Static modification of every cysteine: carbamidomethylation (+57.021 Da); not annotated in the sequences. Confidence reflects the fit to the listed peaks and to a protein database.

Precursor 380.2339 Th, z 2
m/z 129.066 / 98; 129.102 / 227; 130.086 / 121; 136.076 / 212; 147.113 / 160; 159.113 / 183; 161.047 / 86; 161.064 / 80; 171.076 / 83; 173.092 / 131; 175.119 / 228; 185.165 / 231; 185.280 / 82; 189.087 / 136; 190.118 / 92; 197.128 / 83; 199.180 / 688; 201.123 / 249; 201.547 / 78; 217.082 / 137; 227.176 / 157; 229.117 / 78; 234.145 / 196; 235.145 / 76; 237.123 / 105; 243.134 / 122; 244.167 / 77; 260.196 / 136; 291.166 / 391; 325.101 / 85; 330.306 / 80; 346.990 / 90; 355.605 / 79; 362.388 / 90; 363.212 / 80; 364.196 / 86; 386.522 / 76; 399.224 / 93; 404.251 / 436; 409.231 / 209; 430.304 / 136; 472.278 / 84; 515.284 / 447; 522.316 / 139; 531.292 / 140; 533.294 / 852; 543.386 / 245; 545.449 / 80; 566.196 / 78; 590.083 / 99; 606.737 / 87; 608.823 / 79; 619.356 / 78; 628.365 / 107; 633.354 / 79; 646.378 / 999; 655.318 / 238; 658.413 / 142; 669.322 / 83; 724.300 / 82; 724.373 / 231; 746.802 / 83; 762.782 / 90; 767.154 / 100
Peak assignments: y1 147.113, y2 234.145, y3 291.166, y4 404.251, y5 533.294, y6 646.378, b2 227.176, y1-H2O 129.102, y1-NH3 130.086, y5-H2O 515.284, y6-H2O 628.365, a2 199.180, int(LE) 243.134
ID: ILELGSK 99%
Elemental formula: C34H62N8O11
Precursor error: -0.7 ppm
Matched intensity: 45%
Measured neutral mass: 758.453 Da
Residues whose order the peaks leave open: none

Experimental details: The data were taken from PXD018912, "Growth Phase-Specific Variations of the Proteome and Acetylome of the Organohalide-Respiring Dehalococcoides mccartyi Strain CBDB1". Sampled organism(s): Dehalococcoides mccartyi CBDB1. The sample: strain: CBDB1; material: cells; medium: carbonate-buffered synthetic medium with acetate, hydrogen and 1,2,3-trichlorobenzene. The peptides result from digestion with trypsin.